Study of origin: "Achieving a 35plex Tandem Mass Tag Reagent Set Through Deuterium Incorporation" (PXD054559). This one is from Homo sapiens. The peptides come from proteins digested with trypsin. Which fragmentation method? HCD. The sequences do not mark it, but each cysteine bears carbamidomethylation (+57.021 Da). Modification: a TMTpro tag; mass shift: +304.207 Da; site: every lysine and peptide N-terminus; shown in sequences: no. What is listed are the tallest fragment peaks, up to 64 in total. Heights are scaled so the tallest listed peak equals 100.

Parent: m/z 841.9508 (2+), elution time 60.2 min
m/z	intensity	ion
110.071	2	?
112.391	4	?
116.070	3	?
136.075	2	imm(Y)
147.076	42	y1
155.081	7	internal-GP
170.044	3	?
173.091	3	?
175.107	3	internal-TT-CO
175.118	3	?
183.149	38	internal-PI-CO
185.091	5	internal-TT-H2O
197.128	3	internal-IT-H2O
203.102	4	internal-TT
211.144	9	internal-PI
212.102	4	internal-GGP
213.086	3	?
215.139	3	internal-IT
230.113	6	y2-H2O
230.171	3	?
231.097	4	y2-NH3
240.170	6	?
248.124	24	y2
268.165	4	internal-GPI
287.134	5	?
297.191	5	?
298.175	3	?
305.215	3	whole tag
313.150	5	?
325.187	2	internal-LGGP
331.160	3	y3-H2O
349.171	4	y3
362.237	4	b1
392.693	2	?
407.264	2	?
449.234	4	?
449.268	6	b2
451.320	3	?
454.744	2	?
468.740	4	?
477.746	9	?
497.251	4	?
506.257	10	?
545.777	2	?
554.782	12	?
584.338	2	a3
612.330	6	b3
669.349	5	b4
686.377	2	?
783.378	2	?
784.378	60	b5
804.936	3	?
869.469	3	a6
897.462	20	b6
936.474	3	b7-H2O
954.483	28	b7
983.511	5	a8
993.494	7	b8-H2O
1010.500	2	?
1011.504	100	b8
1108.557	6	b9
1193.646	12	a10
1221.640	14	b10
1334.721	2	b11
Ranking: {"GSYGDLGGPIITTQ": "secure, 99%"}
Formula: C68[13C]7H120N16[15N]2O25 | Matched intensity: 80% | Protein's organism: Homo sapiens | Specificity: one end was not made by the enzyme | Order taken from the database: none